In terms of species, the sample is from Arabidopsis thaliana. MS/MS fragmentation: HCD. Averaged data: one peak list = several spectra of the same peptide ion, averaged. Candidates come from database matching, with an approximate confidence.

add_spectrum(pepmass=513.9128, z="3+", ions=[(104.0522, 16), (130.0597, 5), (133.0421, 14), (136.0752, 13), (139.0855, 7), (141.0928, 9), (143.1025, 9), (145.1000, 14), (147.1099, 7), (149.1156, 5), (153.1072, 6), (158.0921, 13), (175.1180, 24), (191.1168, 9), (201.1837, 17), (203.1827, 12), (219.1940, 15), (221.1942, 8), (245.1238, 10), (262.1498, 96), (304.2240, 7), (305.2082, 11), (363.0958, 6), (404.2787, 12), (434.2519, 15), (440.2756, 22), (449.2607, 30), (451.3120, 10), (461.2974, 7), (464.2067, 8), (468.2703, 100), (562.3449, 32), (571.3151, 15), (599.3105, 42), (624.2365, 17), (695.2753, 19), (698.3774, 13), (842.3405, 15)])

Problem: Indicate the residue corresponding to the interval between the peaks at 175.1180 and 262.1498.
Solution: Spacing 87.0318 -> serine (S), residue mass 87.0320.

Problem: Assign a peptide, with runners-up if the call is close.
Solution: (+304.21)-YMVFAC(+57.02)SDSR
How sure: 99%

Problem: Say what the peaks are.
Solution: 104.05: M immonium; 133.04: C(cam) immonium; 136.08: Y immonium; 158.09: y1-NH3; 175.12: y1; 245.12: y2-NH3; 262.15: y2; 305.21: whole tag; 363.10: internal C(+57.02)SD; 440.28: a1; 464.21: y4; 468.27: b1; 571.32: a2; 599.31: b2; 624.24: y5; 695.28: y6; 698.38: b3; 842.34: y7

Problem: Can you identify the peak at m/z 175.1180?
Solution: Peak at m/z 175.1180, assigned y1: the last residue (R), charge 1+.

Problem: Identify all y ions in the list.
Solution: y1, y2, y4, y5, y6 and y7.

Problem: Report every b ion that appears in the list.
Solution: b1, b2 and b3.

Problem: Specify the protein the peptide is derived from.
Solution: Beta carbonic anhydrase 1, chloroplastic (BCA1, P27140), residues 162 to 171; number of other genes with the same peptide: 1.